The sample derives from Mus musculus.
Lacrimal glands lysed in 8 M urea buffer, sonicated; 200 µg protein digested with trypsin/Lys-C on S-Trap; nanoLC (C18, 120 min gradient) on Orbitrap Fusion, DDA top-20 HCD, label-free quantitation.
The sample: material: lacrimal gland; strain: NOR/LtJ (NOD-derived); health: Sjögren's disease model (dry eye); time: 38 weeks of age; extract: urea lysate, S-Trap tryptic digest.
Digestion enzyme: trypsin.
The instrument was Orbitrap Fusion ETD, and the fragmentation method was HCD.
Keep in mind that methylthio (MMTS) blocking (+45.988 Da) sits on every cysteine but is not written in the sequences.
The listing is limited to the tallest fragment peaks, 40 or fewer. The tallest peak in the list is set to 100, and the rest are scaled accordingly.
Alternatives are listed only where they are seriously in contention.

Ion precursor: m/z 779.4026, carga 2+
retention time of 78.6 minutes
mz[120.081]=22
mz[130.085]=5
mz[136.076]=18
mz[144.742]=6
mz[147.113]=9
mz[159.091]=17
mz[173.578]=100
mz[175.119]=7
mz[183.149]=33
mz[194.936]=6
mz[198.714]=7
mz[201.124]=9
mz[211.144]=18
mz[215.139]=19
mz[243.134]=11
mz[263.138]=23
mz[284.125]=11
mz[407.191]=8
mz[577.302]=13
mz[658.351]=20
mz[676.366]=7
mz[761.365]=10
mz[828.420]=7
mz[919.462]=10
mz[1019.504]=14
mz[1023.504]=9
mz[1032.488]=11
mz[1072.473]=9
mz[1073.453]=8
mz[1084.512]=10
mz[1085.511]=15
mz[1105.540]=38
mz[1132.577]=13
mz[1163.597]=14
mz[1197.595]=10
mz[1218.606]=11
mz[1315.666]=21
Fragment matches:
147.113 → y1
407.191 → y3
577.302 → y5
676.366 → y6
919.462 → y8
1105.540 → y9
1218.606 → y10
1315.666 → y11
658.351 → y11(2+)
243.134 → b2
130.085 → y1-NH3
215.139 → a2
159.091 → immonium W
Match: LEPIWNEVGLEMK, 0.99
Modifications: none
Chemical formula: C71H112N16O21S
Mass error: -0.1 ppm
Share of listed intensity explained: 33%
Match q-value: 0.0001
Taxon: Mus musculus
Neutral mass: 1556.791 Da
Order taken from the database: L1-E2, N6-E7, G9-L10, E11-M12